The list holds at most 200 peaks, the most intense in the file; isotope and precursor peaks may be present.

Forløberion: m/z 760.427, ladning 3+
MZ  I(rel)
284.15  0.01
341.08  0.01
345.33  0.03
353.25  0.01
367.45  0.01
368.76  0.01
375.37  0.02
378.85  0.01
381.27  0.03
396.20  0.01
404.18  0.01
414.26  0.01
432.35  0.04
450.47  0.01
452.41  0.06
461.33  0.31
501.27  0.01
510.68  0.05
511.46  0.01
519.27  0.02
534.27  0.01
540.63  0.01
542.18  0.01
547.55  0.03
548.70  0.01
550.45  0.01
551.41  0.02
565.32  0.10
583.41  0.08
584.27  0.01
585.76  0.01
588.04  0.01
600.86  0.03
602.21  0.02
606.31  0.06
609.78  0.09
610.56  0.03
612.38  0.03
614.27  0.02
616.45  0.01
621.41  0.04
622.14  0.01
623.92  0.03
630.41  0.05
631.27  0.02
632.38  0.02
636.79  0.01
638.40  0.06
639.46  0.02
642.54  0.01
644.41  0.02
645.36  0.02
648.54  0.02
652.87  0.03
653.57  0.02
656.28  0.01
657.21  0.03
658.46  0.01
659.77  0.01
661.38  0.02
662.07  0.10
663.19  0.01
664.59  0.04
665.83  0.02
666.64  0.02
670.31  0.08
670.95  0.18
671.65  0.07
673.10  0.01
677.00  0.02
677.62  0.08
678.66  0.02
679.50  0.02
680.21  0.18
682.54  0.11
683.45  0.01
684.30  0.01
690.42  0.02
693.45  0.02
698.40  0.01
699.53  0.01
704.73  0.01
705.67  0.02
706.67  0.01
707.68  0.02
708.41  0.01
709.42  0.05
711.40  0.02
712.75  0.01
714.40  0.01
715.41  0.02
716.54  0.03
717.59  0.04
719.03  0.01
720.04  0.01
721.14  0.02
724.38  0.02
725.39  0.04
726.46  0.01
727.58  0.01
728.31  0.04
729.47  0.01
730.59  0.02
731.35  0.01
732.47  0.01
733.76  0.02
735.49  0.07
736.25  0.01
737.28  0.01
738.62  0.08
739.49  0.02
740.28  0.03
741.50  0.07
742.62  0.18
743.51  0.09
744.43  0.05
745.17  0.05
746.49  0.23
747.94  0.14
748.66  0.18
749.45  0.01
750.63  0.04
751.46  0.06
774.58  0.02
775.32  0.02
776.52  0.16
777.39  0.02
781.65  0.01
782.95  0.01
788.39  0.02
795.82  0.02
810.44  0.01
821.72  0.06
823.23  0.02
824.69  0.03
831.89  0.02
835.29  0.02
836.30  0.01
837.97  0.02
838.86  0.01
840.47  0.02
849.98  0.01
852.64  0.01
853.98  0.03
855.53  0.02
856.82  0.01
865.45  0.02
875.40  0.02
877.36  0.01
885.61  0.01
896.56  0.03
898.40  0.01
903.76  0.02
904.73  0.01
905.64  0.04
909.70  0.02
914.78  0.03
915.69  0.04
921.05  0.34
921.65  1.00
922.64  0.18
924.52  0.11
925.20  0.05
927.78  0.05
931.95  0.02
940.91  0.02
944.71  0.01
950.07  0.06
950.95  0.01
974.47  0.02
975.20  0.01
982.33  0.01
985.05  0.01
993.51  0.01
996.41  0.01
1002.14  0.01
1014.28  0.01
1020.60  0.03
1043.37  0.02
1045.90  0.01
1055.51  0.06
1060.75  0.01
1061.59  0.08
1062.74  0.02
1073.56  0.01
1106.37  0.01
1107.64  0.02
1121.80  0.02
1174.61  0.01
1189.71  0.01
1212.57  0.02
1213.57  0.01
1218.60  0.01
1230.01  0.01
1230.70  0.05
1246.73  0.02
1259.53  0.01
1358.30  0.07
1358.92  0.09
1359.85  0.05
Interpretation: VASSSPLK[+6.0201]PTSPTVPDASVASLR[+6.0201]
Confidence: 99%
Close rivals: none found
Molecular formula: C86[13C]12H167N27O34 | Bonds covered: 11 of 22 | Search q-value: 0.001 | Neutral mass: 2278.259 Da | Order not shown by the fragments: V1-S4, P6-K8, P9-S11, P12-T13, P15-D16, S21-R23
Peak identities: b4 at 345.33 | y3 at 381.27 | b5 at 432.35 | y4 at 452.41 | y9^2+ at 461.33 | y5 at 551.41 | y12^2+ at 609.78 | b13^2+ at 630.41 | y6 at 638.40 | y6 iso1 at 639.46 | b14-H2O^2+ at 670.95 | b14^2+ at 680.21 | y7 at 709.42 | a8 at 748.66 | b8 at 776.52 | b8 iso1 at 777.39 | b17^2+ at 821.72 | b19^2+ at 914.78 | y9 at 921.65 | y9 iso1 at 922.64 | y18^2+ at 924.52 | b20^2+ at 950.07 | y10 at 1020.60 | b11 at 1061.59 | b11 iso1 at 1062.74 | b14 at 1358.92 | b14 iso1 at 1359.85

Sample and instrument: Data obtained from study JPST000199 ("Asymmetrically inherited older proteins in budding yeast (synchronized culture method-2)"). In terms of species, the sample is from Saccharomyces cerevisiae. The study seeks yeast proteins whose older copies are preferentially retained by mother cells at division, which may contribute to replicative aging. Virgin G1 cells were grown through one synchronized cycle while newly synthesized proteins were labelled with stable-isotope amino acids; mother and daughter cells were then separated and their proteomes analysed in three datasets, each fractionated. Sample details: run type: fraction series; material: daughter cells; time: one synchronized cell cycle from virgin G1 cells; fraction: 23. Proteolytic enzyme: trypsin. Data acquired on LTQ Orbitrap. Fragment m/z values are accurate only to about 0.5.